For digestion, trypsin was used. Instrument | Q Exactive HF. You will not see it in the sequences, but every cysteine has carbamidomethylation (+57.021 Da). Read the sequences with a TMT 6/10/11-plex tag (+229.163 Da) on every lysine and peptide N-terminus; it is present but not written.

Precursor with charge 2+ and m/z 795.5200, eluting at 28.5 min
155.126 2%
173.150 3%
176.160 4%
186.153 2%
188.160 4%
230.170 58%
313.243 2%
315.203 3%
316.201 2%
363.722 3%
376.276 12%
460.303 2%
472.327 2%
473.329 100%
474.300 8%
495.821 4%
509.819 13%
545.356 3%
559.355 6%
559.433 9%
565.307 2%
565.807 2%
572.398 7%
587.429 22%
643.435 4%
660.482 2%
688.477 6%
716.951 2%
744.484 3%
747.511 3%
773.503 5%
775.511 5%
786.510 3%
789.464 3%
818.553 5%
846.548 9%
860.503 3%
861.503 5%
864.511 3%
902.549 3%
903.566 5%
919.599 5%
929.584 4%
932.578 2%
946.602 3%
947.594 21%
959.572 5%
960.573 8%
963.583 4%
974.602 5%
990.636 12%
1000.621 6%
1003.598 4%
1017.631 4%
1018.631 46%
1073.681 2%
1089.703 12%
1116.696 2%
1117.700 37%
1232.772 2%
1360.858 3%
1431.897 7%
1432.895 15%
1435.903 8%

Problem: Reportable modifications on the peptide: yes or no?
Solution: No modification to report.

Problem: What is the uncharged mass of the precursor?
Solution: 1589.025 Da, found by subtracting 1.00728 from the m/z and multiplying the difference by 2.

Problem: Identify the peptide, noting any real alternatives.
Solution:
1) KTSATAVPK - secure, 99%

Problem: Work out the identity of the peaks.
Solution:
m/z 230.17: intact tag
m/z 376.28: y1
m/z 473.33: y2
m/z 474.30: b5^2
m/z 509.82: b6^2
m/z 559.36: b7^2
m/z 559.43: a1
m/z 572.40: y3
m/z 587.43: b1
m/z 643.44: y4
m/z 660.48: a2
m/z 688.48: b2
m/z 744.48: y5
m/z 747.51: a3
m/z 775.51: b3
m/z 786.51: prec-H2O^2
m/z 818.55: a4
m/z 846.55: b4
m/z 902.55: y7
m/z 919.60: a5
m/z 929.58: b5-H2O
m/z 947.59: b5
m/z 990.64: a6
m/z 1000.62: b6-H2O
m/z 1003.60: y8
m/z 1018.63: b6
m/z 1089.70: a7
m/z 1117.70: b7

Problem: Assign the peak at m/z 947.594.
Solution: m/z 947.594 is labelled b5, which refers to the first 5 residues (KTSAT), charge 1+.